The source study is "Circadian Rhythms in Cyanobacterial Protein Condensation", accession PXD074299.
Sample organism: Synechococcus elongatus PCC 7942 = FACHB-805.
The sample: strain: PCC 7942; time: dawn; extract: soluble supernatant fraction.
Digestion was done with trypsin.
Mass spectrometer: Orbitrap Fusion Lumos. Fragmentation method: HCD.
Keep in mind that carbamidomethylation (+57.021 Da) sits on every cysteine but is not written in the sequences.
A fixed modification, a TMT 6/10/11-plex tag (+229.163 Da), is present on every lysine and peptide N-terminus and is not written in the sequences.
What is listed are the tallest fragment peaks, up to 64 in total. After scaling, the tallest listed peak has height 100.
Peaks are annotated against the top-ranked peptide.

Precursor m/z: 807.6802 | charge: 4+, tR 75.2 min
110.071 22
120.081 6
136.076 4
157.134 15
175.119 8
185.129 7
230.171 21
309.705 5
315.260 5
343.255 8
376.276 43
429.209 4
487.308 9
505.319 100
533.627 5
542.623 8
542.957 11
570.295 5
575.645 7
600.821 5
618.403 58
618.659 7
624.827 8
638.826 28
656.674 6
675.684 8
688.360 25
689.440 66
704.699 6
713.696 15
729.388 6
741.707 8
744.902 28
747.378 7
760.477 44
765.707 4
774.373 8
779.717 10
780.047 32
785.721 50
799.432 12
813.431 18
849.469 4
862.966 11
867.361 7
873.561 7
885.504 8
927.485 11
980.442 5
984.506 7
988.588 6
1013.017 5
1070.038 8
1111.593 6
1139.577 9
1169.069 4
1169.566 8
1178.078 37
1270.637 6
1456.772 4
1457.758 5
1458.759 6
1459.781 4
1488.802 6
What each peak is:
* 376.276 = y1 +K
* 505.319 = y2 +E
* 618.403 = y3 +I
* 309.705 = y3++
* 689.440 = y4 +A
* 760.477 = y5 +A
* 873.561 = y6 +L
* 988.588 = y7 +D
* 1139.577 = b7
* 570.295 = b7++
* 638.826 = b8++ +H
* 688.360 = b9++ +V
* 1488.802 = b10 +L
* 744.902 = b10++
* 813.431 = b11++ +H
* 542.623 = b11+++
* 862.966 = b12++ +V
* 575.645 = b12+++
* 927.485 = b13++ +E
* 618.659 = b13+++
* 984.506 = b14++ +N
* 656.674 = b14+++
* 1013.017 = b15++ +G
* 675.684 = b15+++
* 1070.038 = b16++ +N
* 713.696 = b16+++
* 747.378 = b17+++ +T
* 1178.078 = b18++ +D
* 785.721 = b18+++
* 487.308 = y2-H2O
* 1169.069 = b18-H2O++
* 1169.566 = b18-NH3++
* 1111.593 = a7
* 157.134 = int. LA-CO
* 185.129 = int. LA
* 110.071 = immonium H
* 120.081 = immonium F
* 136.076 = immonium Y
* 230.171 = intact tag
* 542.957 = b11+++ isotope
Candidate peptides:
#1 RFEAYGWHVLHVENGNTDLAAIEK (99%)
Mods: only the fixed ones
Monoisotopic mass: 3226.6929 Da
Precursor error: -0.4 ppm
Bonds covered: 17 of 23
From protein: Transketolase (Synpcc7942_0538, Q31QU9)
Residues: 210-233